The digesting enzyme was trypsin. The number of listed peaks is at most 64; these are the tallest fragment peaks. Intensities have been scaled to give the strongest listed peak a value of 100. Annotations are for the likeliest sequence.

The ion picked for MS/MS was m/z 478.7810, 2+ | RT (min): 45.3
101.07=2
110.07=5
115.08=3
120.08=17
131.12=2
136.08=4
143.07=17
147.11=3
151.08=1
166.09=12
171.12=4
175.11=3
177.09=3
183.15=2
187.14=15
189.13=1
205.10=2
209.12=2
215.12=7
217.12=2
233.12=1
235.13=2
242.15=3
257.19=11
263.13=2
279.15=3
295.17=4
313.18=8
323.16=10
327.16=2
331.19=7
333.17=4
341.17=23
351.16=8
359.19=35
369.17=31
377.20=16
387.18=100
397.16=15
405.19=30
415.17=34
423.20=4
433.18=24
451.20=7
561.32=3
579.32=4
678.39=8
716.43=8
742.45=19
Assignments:
mz,ion
166.09,y1 +F
171.12,b2 +LG
242.15,b3 +A
579.32,b6 +IHS
678.39,b7 +V
561.32,b6-H2O
110.07,imm(H)
120.08,imm(F)
Shortlist:
1. LGAIHSVIF (likely, 75%)
2. another sequence or form (long shot, 25%)
Precursor neutral mass: 955.547 Da